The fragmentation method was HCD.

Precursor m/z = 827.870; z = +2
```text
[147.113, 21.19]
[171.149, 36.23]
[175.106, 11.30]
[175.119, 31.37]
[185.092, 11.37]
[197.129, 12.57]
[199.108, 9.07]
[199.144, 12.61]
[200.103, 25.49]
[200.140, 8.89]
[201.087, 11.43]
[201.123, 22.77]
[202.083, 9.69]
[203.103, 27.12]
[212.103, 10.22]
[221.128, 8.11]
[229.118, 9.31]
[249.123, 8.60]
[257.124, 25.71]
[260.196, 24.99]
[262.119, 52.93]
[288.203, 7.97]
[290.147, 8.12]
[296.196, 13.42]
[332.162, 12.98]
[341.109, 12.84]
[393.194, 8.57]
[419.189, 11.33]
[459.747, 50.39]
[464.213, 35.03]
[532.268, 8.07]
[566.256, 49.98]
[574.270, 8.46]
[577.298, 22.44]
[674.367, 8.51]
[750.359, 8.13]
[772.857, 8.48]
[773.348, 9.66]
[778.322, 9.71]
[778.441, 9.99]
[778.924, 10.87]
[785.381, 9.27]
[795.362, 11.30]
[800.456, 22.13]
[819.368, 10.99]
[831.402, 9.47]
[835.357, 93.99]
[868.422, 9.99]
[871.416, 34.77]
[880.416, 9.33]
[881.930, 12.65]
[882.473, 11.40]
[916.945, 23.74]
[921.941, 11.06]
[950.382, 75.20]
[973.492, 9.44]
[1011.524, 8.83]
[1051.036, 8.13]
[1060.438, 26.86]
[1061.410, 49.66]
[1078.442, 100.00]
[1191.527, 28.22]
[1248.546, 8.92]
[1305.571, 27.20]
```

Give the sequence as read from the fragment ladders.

The precursor ion (m/z 827.870, charge 2+) has a neutral mass of 1653.725 Da.

y ladder as read from the C-terminus, with water plus a proton (19.018) as the base:
y1 175.119: +156.101 = R
y2 290.147: +115.028 = D
y3 419.189: +129.042 = possibly E
y4 566.256: +147.067 = F
y? 835.357: +269.101 = a gap (residues unknown)
y? 950.382: +115.025 = D
y? 1078.442: +128.060 = Q
y? 1191.527: +113.085 = L/I
y? 1305.571: +114.044 = N
Last y -> MH+ (whole peptide): 349.16 = maybe W + Y; order not shown

We read the b series from the N-terminus, starting from a proton (1.007):
b2 203.103: +202.096 = maybe A + M, or T + T; order not shown
b4 464.213: +261.110 = maybe F + N; order not shown
b5 577.298: +113.085 = L/I

Joining the ladders at b 203.103 and y 1305.571: 147.07 = F

From these steps alone: [gap 202.096]FNLQD[gap 269.101]F[gap 129.042]DR. Leu and Ile weigh the same, so both are written L.

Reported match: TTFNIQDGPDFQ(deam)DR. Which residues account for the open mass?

The gap of 202.096 is TT, calculated 202.095.
The gap of 269.101 is GPD, calculated 269.101.
The gap of 129.042 is Q(deam), calculated 129.043.
Whole peptide: calculated 1653.727 Da, measured 1653.725.

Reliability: 99%
Labelled peaks:
ion	m/z
y1	175.119
y2	290.147
y3	419.189
y4	566.256
y7	835.357
y8	950.382
y9	1078.442
y10	1191.527
y11	1305.571
b2	203.103
b4	464.213
b5	577.298
y9-H2O	1060.438
y9-NH3	1061.410
b2-H2O	185.092
b3-H2O	332.162
a2	175.106
int(TF-CO)	221.128
int(TF)	249.123
int(FN)	262.119